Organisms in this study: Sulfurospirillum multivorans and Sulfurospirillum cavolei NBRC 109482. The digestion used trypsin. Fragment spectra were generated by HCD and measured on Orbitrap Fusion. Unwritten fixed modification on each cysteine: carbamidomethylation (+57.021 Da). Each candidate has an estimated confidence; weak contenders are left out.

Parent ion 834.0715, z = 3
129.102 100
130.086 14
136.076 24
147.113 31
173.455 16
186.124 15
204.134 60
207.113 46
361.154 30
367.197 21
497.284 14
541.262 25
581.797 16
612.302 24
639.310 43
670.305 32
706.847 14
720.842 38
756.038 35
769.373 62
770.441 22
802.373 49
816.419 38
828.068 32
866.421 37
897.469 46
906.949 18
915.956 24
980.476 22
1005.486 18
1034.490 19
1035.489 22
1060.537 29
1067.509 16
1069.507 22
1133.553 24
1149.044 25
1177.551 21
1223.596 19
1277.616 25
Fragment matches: 129.102: y1-H2O, 130.086: y1-NH3, 136.076: imm Y, 147.113: y1, 612.302: y9++, 828.068: parent-H2O+++, 1060.537: y8, 1069.507: y18++, 1223.596: y9, 1277.616: b12
First choice: TFNEAGIP[+15.9949]TQTTYDIEQELWK
Reliability: less likely, 20%
Other contenders: QLHSICKEYCKDSFLVESEK (less likely, 15%)
More than one sequence is compatible with the scan.
Neutral mass: 2499.193 Da